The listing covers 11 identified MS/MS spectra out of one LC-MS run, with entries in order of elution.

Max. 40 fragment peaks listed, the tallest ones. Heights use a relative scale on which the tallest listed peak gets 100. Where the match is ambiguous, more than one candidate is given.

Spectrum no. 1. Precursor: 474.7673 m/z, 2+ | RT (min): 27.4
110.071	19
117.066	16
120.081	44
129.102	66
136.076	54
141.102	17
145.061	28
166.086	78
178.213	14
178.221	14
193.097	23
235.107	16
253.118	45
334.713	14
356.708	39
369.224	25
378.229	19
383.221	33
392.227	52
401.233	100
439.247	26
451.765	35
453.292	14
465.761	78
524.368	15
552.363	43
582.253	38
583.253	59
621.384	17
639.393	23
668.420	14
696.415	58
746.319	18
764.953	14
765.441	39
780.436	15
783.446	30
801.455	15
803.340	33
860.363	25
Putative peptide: APRKVSGSF
How sure: 99%
Not ruled out: none in contention
Elemental formula: C42H69N13O12; Error: +1.2 ppm; From protein: MICAL-like protein 2 (MICALL2, Q8IY33); Organism: Homo sapiens
Peaks accounted for: int SG-28 at 117.066, imm F at 120.081, a2 at 141.102, int SG at 145.061, y1 at 166.086, y2-18 at 235.107, y2 at 253.118, b8-18^2+ at 383.221, b8^2+ at 392.227, y8^2+ at 439.247, b4 at 453.292, precursor-18^2+ at 465.761, a5 at 524.368, b5 at 552.363, b6-18 at 621.384, b6 at 639.393, a7 at 668.420, b7 at 696.415, b8-18 at 765.441, y7 at 780.436, b8 at 783.446

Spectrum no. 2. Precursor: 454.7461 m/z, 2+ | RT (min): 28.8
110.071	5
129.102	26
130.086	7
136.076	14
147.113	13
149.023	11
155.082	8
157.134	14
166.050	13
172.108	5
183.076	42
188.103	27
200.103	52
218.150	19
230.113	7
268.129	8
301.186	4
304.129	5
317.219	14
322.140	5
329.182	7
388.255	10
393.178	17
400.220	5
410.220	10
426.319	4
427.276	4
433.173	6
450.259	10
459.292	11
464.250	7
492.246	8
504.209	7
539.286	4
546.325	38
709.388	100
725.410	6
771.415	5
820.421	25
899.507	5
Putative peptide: AQYSAAVAK
How sure: 99%
Not ruled out: none in contention
Elemental formula: C40H65N11O13; Error: +1.4 ppm; From protein: Inter-alpha-trypsin inhibitor heavy chain H4 (ITIH4, Q14624); Organism: Homo sapiens
Peaks accounted for: y1-18 at 129.102, y1-17 at 130.086, imm Y at 136.076, y1 at 147.113, a2 at 172.108, b2-17 at 183.076, b2 at 200.103, y2 at 218.150, int SAA at 230.113, int YSA-18 at 304.129, y3 at 317.219, int YSA at 322.140, int SAAV at 329.182, y4 at 388.255, int YSAA at 393.178, y8-18^2+ at 410.220, b4-17 at 433.173, y5 at 459.292, b5-17 at 504.209, y6 at 546.325, y7 at 709.388, y8-17 at 820.421

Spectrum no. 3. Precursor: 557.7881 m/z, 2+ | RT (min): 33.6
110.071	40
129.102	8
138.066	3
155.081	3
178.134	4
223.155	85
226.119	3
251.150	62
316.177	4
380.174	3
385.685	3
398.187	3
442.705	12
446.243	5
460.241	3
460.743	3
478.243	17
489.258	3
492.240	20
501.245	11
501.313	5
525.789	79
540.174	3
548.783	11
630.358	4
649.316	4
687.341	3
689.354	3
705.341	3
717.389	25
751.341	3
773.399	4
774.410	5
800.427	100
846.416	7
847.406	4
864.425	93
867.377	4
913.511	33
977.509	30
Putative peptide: HIM[+15.9949]SERNVL
How sure: 99%
Not ruled out: none in contention
Elemental formula: C46H79N15O15S; Error: +1.4 ppm; From protein: Serine/threonine-protein kinase Sgk1 (SGK1, O00141); Organism: Homo sapiens
Peaks accounted for: imm H at 110.071, a2 at 223.155, b2 at 251.150, b3-18 at 380.174, b6^2+ at 385.685, b3 at 398.187, b7^2+ at 442.705, y8^2+ at 489.258, b8^2+ at 492.240, y4 at 501.313, precursor-64^2+ at 525.789, precursor-18^2+ at 548.783, y5 at 630.358, y6 at 717.389, y7-64 at 800.427, y7-18 at 846.416, y7-17 at 847.406, y7 at 864.425, b7-17 at 867.377, y8-64 at 913.511, y8 at 977.509

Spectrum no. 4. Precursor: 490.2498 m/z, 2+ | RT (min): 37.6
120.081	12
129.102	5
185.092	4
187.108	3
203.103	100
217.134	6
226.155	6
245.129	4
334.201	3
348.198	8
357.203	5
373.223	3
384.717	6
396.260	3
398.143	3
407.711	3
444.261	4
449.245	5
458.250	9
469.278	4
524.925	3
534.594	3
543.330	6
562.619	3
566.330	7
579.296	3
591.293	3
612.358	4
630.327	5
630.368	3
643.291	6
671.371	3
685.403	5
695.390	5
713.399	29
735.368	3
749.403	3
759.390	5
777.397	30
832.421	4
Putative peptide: FPKAVSM[+15.9949]PS
How sure: 99%
Not ruled out: none in contention
Elemental formula: C44H70N10O13S; Error: +0.6 ppm; From protein: Apolipoprotein B-100 (APOB, P04114); Organism: Homo sapiens
Peaks accounted for: imm F at 120.081, y2-18 at 185.092, int VS at 187.108, y2 at 203.103, a2 at 217.134, int PK at 226.155, b2 at 245.129, b3 at 373.223, int PKAV at 396.260, y8-18^2+ at 407.711, b4 at 444.261, precursor-64^2+ at 458.250, b5 at 543.330, int PKAVSM[+15.9949] at 630.327, b6 at 630.368, y7-64 at 671.371, b7-64 at 713.399, y7 at 735.368, a7 at 749.403, b7-18 at 759.390, b7 at 777.397, y8 at 832.421

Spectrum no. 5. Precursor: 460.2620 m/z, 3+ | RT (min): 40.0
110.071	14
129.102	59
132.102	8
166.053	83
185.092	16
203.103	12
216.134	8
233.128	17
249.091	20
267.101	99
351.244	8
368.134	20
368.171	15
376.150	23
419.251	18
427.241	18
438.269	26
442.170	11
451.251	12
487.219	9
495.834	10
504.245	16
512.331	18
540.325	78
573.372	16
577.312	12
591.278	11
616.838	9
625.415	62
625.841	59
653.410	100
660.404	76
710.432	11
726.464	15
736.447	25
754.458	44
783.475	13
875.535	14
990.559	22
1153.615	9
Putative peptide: KPYDSKSLRTAL
How sure: 99%
Not ruled out: none in contention
Elemental formula: C61H103N17O19; Error: +1.9 ppm; From protein: Epithelial cell adhesion molecule (EPCAM, P16422); Organism: Homo sapiens
Peaks accounted for: y1 at 132.102, int PYD at 376.150, y8^2+ at 438.269, b4-17 at 487.219, b4 at 504.245, y5 at 573.372, y10^2+ at 577.312, b5 at 591.278, y11-18^2+ at 616.838, y11^2+ at 625.841, y6 at 660.404, y8 at 875.535, y9 at 990.559, y10 at 1153.615

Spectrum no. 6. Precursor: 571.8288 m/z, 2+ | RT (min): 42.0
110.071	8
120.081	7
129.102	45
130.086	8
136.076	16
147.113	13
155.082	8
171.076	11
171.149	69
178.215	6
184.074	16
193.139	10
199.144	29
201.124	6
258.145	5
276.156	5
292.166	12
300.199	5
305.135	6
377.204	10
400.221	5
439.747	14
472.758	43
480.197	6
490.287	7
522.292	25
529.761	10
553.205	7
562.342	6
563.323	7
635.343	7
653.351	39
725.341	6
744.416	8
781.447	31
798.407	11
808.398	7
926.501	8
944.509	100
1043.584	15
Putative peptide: VVYKYLTEK
How sure: 99%
Not ruled out: none in contention
Elemental formula: C55H87N11O15; Error: +4.1 ppm; From protein: Transmembrane protein 41B (TMEM41B, Q5BJD5); Organism: Homo sapiens
Peaks accounted for: y1-18 at 129.102, y1-17 at 130.086, imm Y at 136.076, y1 at 147.113, a2 at 171.149, b2 at 199.144, y2-18 at 258.145, y2 at 276.156, int YK at 292.166, y3 at 377.204, y7^2+ at 472.758, y4 at 490.287, y8^2+ at 522.292, y5 at 653.351, y6 at 781.447, y7-18 at 926.501, y7 at 944.509, y8 at 1043.584

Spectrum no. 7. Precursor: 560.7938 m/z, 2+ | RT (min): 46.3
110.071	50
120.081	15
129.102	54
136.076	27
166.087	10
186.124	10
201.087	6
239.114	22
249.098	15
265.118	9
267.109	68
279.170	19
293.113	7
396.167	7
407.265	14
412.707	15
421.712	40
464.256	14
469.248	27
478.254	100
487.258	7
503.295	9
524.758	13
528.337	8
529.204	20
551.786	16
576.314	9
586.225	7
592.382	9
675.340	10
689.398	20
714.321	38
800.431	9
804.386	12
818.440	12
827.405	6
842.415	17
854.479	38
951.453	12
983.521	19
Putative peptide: HEFDGKKLF
How sure: 99%
Not ruled out: none in contention
Elemental formula: C53H77N13O14; Error: +1.6 ppm; From protein: Long-chain fatty acid transport protein 2 (SLC27A2, O14975); Organism: Homo sapiens
Peaks accounted for: imm H at 110.071, imm F at 120.081, y1 at 166.087, int GK at 186.124, a2 at 239.114, b2-18 at 249.098, b2 at 267.109, y2 at 279.170, b3-18 at 396.167, y3 at 407.265, b7-18^2+ at 412.707, b7^2+ at 421.712, b8-18^2+ at 469.248, b8^2+ at 478.254, b4 at 529.204, precursor-18^2+ at 551.786, b5 at 586.225, y5 at 592.382, y6-18 at 689.398, b6 at 714.321, b7 at 842.415, y7 at 854.479, y8 at 983.521

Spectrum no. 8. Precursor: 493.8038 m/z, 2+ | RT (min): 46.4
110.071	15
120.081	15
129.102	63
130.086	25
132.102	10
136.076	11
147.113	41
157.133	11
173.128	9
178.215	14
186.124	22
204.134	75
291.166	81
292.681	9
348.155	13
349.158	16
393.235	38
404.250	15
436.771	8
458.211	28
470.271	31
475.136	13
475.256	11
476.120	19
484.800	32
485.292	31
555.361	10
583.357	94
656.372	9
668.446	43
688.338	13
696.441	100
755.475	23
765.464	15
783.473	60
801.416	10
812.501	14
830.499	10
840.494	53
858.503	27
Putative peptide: RLAELLSGK
How sure: 99%
Not ruled out: none in contention
Elemental formula: C43H79N13O13; Error: +1.0 ppm; From protein: Calpain-15 (CAPN15, O75808); Organism: Homo sapiens
Peaks accounted for: y1-18 at 129.102, y1-17 at 130.086, y1 at 147.113, y2-18 at 186.124, y2 at 204.134, y3 at 291.166, y4 at 404.250, b4 at 470.271, precursor-18^2+ at 484.800, precursor-17^2+ at 485.292, a5 at 555.361, b5 at 583.357, a6 at 668.446, b6 at 696.441, a7 at 755.475, b7-18 at 765.464, b7 at 783.473, a8 at 812.501, y8 at 830.499, b8 at 840.494

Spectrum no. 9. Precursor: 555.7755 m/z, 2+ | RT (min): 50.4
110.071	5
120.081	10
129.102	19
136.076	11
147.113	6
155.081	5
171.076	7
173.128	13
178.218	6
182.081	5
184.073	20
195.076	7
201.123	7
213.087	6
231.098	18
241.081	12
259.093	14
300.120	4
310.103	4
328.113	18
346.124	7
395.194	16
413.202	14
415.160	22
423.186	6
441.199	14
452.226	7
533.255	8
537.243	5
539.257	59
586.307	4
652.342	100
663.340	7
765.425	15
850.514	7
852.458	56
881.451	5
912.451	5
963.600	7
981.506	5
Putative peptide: EESILSRNY
How sure: 99%
Not ruled out: none in contention
Elemental formula: C47H75N13O18; Error: +1.0 ppm; From protein: Coiled-coil domain-containing protein 69 (CCDC69, A6NI79); Organism: Homo sapiens
Peaks accounted for: imm Y at 136.076, int SI-28 at 173.128, y1 at 182.081, int SI at 201.123, a2 at 231.098, b2-18 at 241.081, b2 at 259.093, b3-18 at 328.113, b3 at 346.124, b4-18 at 441.199, y3 at 452.226, y4 at 539.257, y5 at 652.342, y6 at 765.425, y7 at 852.458, b8-17 at 912.451, y8 at 981.506

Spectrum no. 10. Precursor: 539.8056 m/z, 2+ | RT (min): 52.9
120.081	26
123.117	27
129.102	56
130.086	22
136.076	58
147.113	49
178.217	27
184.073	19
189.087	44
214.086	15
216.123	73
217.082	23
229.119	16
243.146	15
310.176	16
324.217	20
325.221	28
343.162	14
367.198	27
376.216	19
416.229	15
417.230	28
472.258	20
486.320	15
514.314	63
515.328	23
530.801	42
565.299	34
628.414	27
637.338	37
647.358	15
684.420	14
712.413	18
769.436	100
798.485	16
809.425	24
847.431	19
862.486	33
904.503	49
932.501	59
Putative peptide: RLPFPTGYK
How sure: 99%
Not ruled out: none in contention
Elemental formula: C52H79N13O12; Error: -0.4 ppm; From protein: Protein SPT2 homolog (SPTY2D1, Q68D10); Organism: Homo sapiens
Peaks accounted for: imm F at 120.081, y1-18 at 129.102, y1-17 at 130.086, imm Y at 136.076, y1 at 147.113, y2 at 310.176, y3 at 367.198, b7-18^2+ at 376.216, a4 at 486.320, b4 at 514.314, precursor-18^2+ at 530.801, y5 at 565.299, a6 at 684.420, b6 at 712.413, b7 at 769.436, y7 at 809.425, a8 at 904.503, b8 at 932.501

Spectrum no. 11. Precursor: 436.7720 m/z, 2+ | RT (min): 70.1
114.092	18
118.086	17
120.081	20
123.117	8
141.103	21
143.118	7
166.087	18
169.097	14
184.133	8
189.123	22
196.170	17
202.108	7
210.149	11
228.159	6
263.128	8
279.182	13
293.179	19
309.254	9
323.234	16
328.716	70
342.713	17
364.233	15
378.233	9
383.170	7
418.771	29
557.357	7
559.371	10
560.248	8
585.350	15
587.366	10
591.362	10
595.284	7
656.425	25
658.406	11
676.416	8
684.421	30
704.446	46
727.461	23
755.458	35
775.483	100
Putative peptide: PALRFVAV
How sure: 99%
Not ruled out: none in contention
Elemental formula: C42H69N11O9; Error: +1.7 ppm; From protein: Tartrate-resistant acid phosphatase type 5 (ACP5, P13686); Organism: Homo sapiens
Peaks accounted for: y1 at 118.086, imm F at 120.081, a2 at 141.103, b2 at 169.097, y2 at 189.123, b5^2+ at 293.179, b6^2+ at 342.713, b7^2+ at 378.233, a5 at 557.357, b5 at 585.350, y5 at 591.362, a6 at 656.425, b6 at 684.421, y6 at 704.446, a7 at 727.461, b7 at 755.458, y7 at 775.483

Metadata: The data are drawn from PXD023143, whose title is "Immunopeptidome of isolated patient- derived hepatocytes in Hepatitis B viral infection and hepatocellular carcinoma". The sample is from Homo sapiens. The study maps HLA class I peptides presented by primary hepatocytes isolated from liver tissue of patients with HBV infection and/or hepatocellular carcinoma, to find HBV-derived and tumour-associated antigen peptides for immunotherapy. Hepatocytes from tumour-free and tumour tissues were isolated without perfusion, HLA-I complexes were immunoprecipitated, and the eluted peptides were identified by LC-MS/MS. Protease: none. Spectra from Orbitrap Fusion Lumos, fragmentation method HCD.